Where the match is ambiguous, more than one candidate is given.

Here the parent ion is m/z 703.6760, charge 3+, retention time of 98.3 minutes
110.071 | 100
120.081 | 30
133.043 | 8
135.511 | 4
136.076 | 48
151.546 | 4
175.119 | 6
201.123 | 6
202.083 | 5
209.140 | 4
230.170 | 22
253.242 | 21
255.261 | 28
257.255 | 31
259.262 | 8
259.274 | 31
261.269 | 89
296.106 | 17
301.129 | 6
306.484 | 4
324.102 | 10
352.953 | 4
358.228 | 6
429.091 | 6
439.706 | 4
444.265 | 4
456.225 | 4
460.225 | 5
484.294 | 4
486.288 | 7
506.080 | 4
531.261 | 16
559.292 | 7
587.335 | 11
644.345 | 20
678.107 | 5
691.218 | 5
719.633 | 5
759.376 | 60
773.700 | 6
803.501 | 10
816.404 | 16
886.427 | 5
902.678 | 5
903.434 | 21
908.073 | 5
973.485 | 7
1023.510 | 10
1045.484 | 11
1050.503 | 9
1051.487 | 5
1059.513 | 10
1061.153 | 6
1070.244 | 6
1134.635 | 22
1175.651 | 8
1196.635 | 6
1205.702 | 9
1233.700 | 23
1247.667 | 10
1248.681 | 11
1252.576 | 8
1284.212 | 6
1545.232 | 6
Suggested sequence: [TMT6plex]-QQTN[Deamidated]GGSFSNVDIAGNNR (0.95)
Error: -1.1 ppm | Backbone bonds with an ion: 11 of 17 | Order not fixed by the main ion series: N4-G5, S9-D12, G15-N17
Fragment annotation:
110.071 | 100 ?
120.081 | 30 F immonium
133.043 | 8 ?
135.511 | 4 ?
136.076 | 48 ?
151.546 | 4 ?
175.119 | 6 y1
201.123 | 6 ?
202.083 | 5 internal GGS
209.140 | 4 ?
230.170 | 22 intact tag
253.242 | 21 ?
255.261 | 28 ?
257.255 | 31 ?
259.262 | 8 ?
259.274 | 31 ?
261.269 | 89 ?
296.106 | 17 ?
301.129 | 6 ?
306.484 | 4 ?
324.102 | 10 ?
352.953 | 4 ?
358.228 | 6 b1
429.091 | 6 ?
439.706 | 4 ?
444.265 | 4 ?
456.225 | 4 ?
460.225 | 5 y4
484.294 | 4 ?
486.288 | 7 b2
506.080 | 4 ?
531.261 | 16 y5
559.292 | 7 ?
587.335 | 11 b3
644.345 | 20 y6
678.107 | 5 ?
691.218 | 5 ?
719.633 | 5 ?
759.376 | 60 b5
773.700 | 6 ?
803.501 | 10 ?
816.404 | 16 b6
886.427 | 5 ?
902.678 | 5 ?
903.434 | 21 b7
908.073 | 5 ?
973.485 | 7 ?
1023.510 | 10 ?
1045.484 | 11 ?
1050.503 | 9 b8
1051.487 | 5 ?
1059.513 | 10 y10
1061.153 | 6 ?
1070.244 | 6 ?
1134.635 | 22 ?
1175.651 | 8 ?
1196.635 | 6 ?
1205.702 | 9 ?
1233.700 | 23 ?
1247.667 | 10 ?
1248.681 | 11 ?
1252.576 | 8 ?
1284.212 | 6 ?
1545.232 | 6 ?

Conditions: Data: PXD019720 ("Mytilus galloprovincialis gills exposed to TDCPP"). The sample is from Mytilus galloprovincialis. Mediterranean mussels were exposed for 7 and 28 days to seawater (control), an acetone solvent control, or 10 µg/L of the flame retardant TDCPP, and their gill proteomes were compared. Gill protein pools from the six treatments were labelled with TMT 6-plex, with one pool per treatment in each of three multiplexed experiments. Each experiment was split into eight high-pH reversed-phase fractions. Experimental condition: run type: fraction series; material: gills; mixed conditions: control, solvent control (acetone) and TDCPP 10 µg/L at 7 and 28 days; extract: high pH reversed-phase peptide fraction; fraction: fraction 3. Digested with trypsin. The instrument in this experiment was LTQ Orbitrap Elite.